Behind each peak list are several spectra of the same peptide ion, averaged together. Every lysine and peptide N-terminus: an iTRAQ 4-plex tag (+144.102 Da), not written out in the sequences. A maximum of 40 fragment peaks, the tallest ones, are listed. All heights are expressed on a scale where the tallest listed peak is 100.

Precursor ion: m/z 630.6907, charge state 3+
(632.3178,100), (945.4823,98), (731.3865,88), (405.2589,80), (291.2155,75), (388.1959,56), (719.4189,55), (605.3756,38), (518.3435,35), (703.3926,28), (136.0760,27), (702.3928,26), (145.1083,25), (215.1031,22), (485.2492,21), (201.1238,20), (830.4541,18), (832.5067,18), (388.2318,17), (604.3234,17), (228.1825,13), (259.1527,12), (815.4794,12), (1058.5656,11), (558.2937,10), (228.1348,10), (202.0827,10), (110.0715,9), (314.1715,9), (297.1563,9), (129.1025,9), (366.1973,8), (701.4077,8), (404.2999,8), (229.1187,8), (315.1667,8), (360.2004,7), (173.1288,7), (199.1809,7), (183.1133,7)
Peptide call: NEPFVVDILNSLNK (almost certain)
PTMs: only the fixed ones
Elemental formula: C80[13C]6H140N20[15N]2O25
Monoisotopic mass: 1889.0502 Da
Explained intensity: 91%
Backbone bonds with an ion: 13 of 13
Stretches of unproven order: none
Labelled peaks:
mz,ion
291.2155,y1
405.2589,y2
518.3435,y3
605.3756,y4
719.4189,y5
832.5067,y6
259.1527,b1
388.1959,b2
485.2492,b3
632.3178,b4
731.3865,b5
830.4541,b6
945.4823,b7
1058.5656,b8
388.2318,y2-NH3
701.4077,y5-H2O
702.3928,y5-NH3
815.4794,y6-NH3
604.3234,a4
703.3926,a5
173.1288,int SL-CO
183.1133,int SL-H2O
201.1238,int SL
202.0827,int NS
215.1031,int VD
228.1348,int LN
229.1187,int DI
297.1563,int LNS-H2O
314.1715,int VVD
315.1667,int LNS
558.2937,int PFVVD
145.1083,whole tag

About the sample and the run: The analysed material came from Plasmodium falciparum. The spectra were recorded with HCD fragmentation.